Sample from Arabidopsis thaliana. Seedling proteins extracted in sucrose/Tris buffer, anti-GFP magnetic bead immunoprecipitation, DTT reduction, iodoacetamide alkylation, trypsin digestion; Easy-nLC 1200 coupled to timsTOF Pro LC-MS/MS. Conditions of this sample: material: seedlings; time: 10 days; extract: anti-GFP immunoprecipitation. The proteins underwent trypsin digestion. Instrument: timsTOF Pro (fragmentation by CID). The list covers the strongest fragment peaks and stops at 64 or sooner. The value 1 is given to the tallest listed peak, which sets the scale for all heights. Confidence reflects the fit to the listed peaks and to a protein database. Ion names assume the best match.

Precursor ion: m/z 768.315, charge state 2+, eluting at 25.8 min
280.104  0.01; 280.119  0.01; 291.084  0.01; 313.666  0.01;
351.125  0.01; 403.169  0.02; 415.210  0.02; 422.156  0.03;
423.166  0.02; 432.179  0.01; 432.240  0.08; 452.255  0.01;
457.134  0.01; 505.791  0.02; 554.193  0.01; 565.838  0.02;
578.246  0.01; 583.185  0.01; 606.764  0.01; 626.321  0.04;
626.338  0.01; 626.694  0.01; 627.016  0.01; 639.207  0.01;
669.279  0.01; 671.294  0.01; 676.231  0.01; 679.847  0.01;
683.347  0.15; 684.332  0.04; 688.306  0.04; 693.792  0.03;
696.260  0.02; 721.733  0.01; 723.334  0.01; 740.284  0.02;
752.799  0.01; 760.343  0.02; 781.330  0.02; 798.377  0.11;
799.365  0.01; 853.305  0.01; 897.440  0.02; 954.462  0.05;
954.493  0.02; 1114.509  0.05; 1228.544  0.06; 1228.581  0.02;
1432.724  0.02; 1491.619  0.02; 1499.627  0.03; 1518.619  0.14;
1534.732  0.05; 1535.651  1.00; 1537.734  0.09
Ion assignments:
1535.651  precursor
683.347  y5
798.377  y6
432.240  y3
1228.544  y10
954.462  y8
688.306  y11++
626.321  y4
422.156  b3
415.210  y3-NH3
897.440  y7
639.207  b5
853.305  b7
Proposed sequence: C(cam)FNC(cam)GVDGH(cam)WAR (90%)
Chemical formula: C64H90N22O19S2; Theoretical neutral mass: 1534.6194 Da; Intensity explained: 64%; Cleavages seen: 9 of 11; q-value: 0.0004; Neutral mass: 1534.615 Da